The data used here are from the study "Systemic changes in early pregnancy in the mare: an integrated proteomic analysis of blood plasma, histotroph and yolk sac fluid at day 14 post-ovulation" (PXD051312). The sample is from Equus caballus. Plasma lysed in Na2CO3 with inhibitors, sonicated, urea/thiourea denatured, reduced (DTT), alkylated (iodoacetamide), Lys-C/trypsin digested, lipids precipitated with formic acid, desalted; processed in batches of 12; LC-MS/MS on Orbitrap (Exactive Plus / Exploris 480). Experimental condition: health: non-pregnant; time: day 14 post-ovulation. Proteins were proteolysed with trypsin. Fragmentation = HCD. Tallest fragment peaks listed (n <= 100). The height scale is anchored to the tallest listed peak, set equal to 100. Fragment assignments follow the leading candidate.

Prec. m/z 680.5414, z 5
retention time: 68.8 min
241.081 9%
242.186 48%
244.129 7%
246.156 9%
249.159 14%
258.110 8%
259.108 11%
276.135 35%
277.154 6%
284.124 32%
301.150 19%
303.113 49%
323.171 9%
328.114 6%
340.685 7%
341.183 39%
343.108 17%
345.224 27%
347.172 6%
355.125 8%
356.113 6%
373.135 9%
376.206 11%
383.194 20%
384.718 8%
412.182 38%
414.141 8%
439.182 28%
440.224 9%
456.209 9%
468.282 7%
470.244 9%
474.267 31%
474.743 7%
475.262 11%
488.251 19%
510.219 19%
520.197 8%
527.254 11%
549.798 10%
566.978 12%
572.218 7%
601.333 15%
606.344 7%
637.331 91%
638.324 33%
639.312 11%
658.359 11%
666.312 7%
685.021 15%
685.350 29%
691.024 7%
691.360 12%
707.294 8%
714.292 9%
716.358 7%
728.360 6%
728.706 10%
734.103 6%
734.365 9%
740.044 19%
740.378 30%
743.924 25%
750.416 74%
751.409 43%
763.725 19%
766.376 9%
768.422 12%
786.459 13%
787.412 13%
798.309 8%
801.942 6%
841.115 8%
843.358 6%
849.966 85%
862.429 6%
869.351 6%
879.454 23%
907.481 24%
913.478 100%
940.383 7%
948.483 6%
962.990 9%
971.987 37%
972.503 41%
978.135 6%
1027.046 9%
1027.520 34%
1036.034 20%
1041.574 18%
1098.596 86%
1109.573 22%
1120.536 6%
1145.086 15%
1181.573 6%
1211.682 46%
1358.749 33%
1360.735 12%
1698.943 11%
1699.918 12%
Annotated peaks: {"y2": 246.16, "y3": 345.22, "y4": 474.27, "y5": 637.33, "y6": 750.42, "y7": 913.48, "y8": 1041.57, "y9": 1098.60, "y9^2": 549.80, "y10": 1211.68, "y10^2": 606.34, "y11": 1358.75, "y12^2": 743.92, "y14": 1698.94, "y14^2": 849.97, "y14^3": 566.98, "y15^2": 907.48, "y16^2": 971.99, "y17^2": 1036.03, "y17^3": 691.02, "y18^2": 1109.57, "y18^3": 740.04, "y19^2": 1145.09, "y19^3": 763.73, "y20^3": 787.41, "b2": 242.19, "b4": 468.28, "b6^2": 340.69, "b7": 751.41, "b7^2": 376.21, "b8": 879.45, "b11": 1181.57, "y16-H2O^2": 962.99, "y17-NH3^2": 1027.52, "b7-NH3": 734.37, "b8-NH3": 862.43, "internal-DK": 244.13, "internal-YL-CO": 249.16, "internal-QE": 258.11, "internal-FQ": 276.14, "internal-YL": 277.15, "internal-PDA": 284.12, "internal-C[+57.0215]AA": 303.11, "internal-DPD": 328.11, "internal-PDK": 341.18, "internal-AFQ": 347.17, "internal-QED-H2O": 355.13, "internal-QED": 373.14, "internal-PDAQ": 412.18, "internal-PEPD": 439.18, "internal-DPDK": 456.21, "internal-PDKF": 488.25, "internal-PEPDA": 510.22, "internal-PDAQC[+57.0215]": 572.22, "internal-PDKFL": 601.33, "internal-PDKFLG": 658.36, "y17^3 iso1": 691.36, "y18^3 iso1": 740.38}
Matches:
#1 LKPEPDAQC[+57.0215]AAFQEDPDKFLGKYLYEVAR	99%
Modified residues: carbamidomethylation on C9
Chemical formula: C154H232N38O47S
Monoisotopic mass: 3397.6653 Da
Explained intensity: 75%
Backbone bonds with an ion: 23 of 28
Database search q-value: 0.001
From protein: Albumin (ALB, P35747)
Taxon: Equus caballus
Observed mass: 3397.671 Da
Order taken from the database: L1-K2, P3-E4, P5-D6, P16-D17, A28-R29